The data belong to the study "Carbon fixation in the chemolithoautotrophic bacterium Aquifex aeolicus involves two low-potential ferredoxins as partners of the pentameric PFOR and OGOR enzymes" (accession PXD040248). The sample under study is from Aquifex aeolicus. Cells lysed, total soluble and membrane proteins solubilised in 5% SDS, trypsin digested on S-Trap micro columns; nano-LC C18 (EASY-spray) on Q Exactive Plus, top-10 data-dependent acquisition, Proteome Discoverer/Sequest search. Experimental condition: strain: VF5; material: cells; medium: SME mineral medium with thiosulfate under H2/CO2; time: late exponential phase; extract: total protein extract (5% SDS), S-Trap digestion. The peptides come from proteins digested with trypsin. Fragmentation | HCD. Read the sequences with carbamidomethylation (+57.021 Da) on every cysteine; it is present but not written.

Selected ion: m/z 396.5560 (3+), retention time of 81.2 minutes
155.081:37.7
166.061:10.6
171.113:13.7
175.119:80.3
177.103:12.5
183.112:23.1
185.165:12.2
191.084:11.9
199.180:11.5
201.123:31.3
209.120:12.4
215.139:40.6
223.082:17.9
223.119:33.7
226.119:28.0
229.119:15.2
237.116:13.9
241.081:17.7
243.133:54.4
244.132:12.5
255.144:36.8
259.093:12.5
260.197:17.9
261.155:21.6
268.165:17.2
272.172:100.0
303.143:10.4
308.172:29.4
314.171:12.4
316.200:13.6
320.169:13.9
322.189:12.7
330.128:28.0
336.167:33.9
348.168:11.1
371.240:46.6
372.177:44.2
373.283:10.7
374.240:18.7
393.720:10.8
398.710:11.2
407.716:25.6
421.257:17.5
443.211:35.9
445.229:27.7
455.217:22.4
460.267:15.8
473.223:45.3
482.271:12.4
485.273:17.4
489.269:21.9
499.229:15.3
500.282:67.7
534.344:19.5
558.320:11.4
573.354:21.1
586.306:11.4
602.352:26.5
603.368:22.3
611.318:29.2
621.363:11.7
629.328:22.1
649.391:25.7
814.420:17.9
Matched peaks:
473.223	b4
336.167	b3
308.172	a3
445.229	a4
602.352	y5
407.716	b7^2
455.217	b4-18
489.269	y4
261.155	y2
374.240	y3
223.082	b2
814.420	b7
421.257	int GIHI
237.116	b4^2
244.132	y2-17
586.306	b5
398.710	b7-18^2
166.061	b1
Best candidate: [Formyl]-HGIHIIDLNK
How sure: moderate
Neutral mass: 1186.646 Da